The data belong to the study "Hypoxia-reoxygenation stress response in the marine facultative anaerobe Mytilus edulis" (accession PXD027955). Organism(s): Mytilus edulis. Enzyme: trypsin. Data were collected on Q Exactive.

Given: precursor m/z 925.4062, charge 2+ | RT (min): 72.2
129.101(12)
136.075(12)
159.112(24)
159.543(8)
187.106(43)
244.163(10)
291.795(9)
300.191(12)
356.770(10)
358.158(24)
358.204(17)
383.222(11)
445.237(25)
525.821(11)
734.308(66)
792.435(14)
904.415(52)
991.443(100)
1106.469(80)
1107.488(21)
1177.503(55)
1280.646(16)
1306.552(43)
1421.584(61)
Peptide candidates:
- SVIEDEADSGIC(cam)ESGGPK (near certain, 99%)
PTMs: carbamidomethylation on C12
Formula: C74H120N20O33S
Calculated monoisotopic mass: 1848.8047 Da
Explained intensity: 85%
Cleavages seen: 12 of 17
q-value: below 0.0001
Neutral mass: 1848.798 Da
Order not fixed by the main ion series: S1-V2, G10-I11, C12-E13, P17-K18
Ion assignments:
129.101(12) "y_1-18"
136.075(12) "unassigned"
159.112(24) "a_2"
159.543(8) "unassigned"
187.106(43) "b_2"
244.163(10) "y_2"
291.795(9) "unassigned"
300.191(12) "b_3"
356.770(10) "unassigned"
358.158(24) "int. IED"
358.204(17) "y_4"
383.222(11) "unassigned"
445.237(25) "y_5"
525.821(11) "unassigned"
734.308(66) "y_7"
792.435(14) "unassigned"
904.415(52) "y_9"
991.443(100) "y_10"
1106.469(80) "y_11"
1107.488(21) "unassigned"
1177.503(55) "y_12"
1280.646(16) "unassigned"
1306.552(43) "y_13"
1421.584(61) "y_14"